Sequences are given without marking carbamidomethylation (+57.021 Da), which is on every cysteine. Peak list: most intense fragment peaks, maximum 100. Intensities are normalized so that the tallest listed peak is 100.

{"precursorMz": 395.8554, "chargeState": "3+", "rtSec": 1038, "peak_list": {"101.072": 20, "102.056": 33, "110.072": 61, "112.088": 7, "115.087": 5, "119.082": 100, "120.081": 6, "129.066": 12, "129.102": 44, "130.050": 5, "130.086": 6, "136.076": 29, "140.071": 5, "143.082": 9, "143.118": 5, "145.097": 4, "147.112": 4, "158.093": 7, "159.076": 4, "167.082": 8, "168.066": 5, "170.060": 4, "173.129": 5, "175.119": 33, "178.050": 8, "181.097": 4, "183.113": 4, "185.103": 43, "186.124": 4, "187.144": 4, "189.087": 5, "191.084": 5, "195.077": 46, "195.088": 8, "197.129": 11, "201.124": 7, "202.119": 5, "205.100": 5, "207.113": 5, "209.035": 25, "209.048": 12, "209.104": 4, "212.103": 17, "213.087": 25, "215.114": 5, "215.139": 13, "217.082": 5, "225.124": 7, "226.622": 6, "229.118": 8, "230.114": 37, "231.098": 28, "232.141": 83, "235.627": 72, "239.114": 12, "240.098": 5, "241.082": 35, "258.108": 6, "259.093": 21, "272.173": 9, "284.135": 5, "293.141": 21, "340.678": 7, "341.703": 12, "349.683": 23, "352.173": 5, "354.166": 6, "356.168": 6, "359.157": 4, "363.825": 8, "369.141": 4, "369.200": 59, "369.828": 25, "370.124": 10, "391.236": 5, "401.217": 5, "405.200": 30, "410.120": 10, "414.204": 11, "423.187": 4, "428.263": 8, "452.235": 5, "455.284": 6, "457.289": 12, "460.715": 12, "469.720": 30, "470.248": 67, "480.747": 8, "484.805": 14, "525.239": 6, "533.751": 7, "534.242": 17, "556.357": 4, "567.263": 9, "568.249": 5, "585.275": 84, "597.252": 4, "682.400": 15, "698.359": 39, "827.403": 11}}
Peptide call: TQEELDTHGR
Reliability: firm
Not ruled out: none found
PTMs: none; Elemental formula: C47H76N16O20; Monoisotopic mass: 1184.5422 Da; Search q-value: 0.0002; Order not shown by the fragments: T1-Q2
Fragment annotation: 101.072 (imm(Q)) | 102.056 (imm(E)) | 110.072 (imm(H)) | 112.088 (imm(R-NH3)) | 158.093 (y1-NH3) | 175.119 (y1) | 185.103 (y3++) | 189.087 (DT-CO internal) | 195.088 (HG internal) | 201.124 (LD-CO internal) | 202.119 (a2) | 212.103 (b2-H2O) | 213.087 (b2-NH3) | 215.114 (y2-NH3) | 217.082 (DT internal) | 226.622 (y4-H2O++) | 229.118 (LD internal) | 230.114 (b2) | 231.098 (EE-CO internal) | 232.141 (y2) | 235.627 (y4++) | 239.114 (TH internal) | 240.098 (QE-H2O internal) | 241.082 (EE-H2O internal) | 258.108 (QE internal) | 259.093 (EE internal) | 284.135 (y5-H2O++) | 293.141 (y5++) | 340.678 (y6-H2O++) | 349.683 (y6++) | 352.173 (y3-NH3) | 359.157 (b3) | 369.200 (y3) | 405.200 (y7-H2O++) | 414.204 (y7++) | 452.235 (y4-H2O) | 469.720 (y8-H2O++) | 470.248 (y4) | 533.751 (y9-H2O++) | 534.242 (y9-NH3++) | 567.263 (y5-H2O) | 568.249 (y5-NH3) | 585.275 (y5) | 698.359 (y6) | 827.403 (y7)

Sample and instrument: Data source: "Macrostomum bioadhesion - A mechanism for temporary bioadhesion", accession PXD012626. The specimen is from Macrostomum lignano. The sample: strain: DV1; material: tail tissue; extract: deglycosylated. Proteins were cut into peptides with trypsin. MS/MS on Q Exactive, fragmentation by HCD.